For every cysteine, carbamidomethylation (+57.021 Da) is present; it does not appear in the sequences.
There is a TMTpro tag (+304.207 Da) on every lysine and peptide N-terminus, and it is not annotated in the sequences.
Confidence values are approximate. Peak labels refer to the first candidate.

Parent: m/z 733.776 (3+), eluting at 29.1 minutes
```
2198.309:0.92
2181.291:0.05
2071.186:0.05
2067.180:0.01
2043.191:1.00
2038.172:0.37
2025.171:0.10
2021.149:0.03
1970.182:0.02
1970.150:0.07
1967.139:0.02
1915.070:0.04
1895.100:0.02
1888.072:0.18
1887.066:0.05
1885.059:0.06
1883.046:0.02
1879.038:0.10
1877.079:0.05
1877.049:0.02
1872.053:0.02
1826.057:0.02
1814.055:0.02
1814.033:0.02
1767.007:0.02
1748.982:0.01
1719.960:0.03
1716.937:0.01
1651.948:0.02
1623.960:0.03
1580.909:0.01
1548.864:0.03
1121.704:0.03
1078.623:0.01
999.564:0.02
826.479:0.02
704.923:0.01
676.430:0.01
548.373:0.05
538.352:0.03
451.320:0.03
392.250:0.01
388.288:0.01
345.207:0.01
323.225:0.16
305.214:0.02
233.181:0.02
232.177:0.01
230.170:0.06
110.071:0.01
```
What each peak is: {"451.320": "y1", "548.373": "y2", "676.430": "y4", "1078.623": "y8", "1121.704": "b5", "1580.909": "b10", "1651.948": "b11", "826.479": "b11^2", "1623.960": "a11", "305.214": "tag ion"}
Rank 1: GKGNRPAYAGAPK
Posterior probability: 90%
Molecular formula: C80[13C]21H166N22[15N]6O25
Explained intensity: 6%
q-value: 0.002
Measured neutral mass: 2198.306 Da
Order taken from the database: G1-R5, P6-A9

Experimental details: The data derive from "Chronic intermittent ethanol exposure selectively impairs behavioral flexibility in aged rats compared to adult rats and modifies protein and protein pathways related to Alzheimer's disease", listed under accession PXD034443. The analysed material came from Rattus norvegicus. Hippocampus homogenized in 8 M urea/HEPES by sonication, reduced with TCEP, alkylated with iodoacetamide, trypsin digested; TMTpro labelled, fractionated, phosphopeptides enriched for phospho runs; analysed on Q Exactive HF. Conditions of this sample: material: hippocampus; time: young adult (8 weeks old at start); tmt mix: ethanol gavage and water gavage rats; fraction: 19. Digestion was done with trypsin. Tandem mass spectra were obtained on Q Exactive HF.